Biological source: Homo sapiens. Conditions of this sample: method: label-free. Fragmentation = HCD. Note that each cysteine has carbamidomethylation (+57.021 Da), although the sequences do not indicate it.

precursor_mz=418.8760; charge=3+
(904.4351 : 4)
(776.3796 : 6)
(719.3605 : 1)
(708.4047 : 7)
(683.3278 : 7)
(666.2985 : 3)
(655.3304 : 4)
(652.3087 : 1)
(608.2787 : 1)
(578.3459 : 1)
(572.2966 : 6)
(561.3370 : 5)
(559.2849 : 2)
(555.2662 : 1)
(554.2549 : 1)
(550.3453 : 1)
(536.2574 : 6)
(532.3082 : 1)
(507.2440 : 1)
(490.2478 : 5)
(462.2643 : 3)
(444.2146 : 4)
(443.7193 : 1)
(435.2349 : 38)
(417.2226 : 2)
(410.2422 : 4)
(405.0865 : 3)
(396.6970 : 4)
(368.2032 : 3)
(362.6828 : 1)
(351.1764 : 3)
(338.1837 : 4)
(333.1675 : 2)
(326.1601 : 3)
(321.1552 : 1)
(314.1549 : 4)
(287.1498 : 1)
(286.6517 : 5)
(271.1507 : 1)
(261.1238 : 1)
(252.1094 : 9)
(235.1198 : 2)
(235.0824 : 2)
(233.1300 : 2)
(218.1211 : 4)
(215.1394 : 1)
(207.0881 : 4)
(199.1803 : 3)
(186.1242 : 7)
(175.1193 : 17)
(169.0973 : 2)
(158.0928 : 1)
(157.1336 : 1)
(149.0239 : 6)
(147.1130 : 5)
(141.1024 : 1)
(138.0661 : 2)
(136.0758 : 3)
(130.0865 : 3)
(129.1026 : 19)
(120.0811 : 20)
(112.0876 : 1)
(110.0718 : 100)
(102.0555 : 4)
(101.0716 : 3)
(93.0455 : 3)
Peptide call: HNVQGFHPYR
Est. probability: 99%
Chemical formula: C57H79N19O14 | Error: +0.6 ppm | Share of listed intensity explained: 70% | Cleavages seen: 9 of 9 | Protein: DAZ-associated protein 1 (DAZAP1, Q96EP5) | Protein positions: 397-406 | Organism: Homo sapiens | Precursor neutral mass: 1253.606 Da | Order taken from the database: none
Assigned peaks: 110.0718 H immonium; 435.2349 y3; 120.0811 F immonium; 175.1193 y1; 252.1094 b2; 683.3278 b6; 776.3796 y6; 572.2966 y4; 536.2574 b5; 286.6517 y4++; 218.1211 y3++; 338.1837 y2; 444.2146 y7-NH3++; 904.4351 y7; 655.3304 a6; 666.2985 b6-NH3; 101.0716 Q immonium; 136.0758 Y immonium; 351.1764 b3; 235.0824 b2-NH3; 417.2226 y3-H2O; 233.1300 internal PY-CO; 559.2849 y9++; 333.1675 b3-H2O; 235.1198 internal HP; 555.2662 y4-NH3; 112.0876 R-NH3 immonium; 158.0928 y1-NH3; 719.3605 y5; 261.1238 internal PY; 321.1552 y2-NH3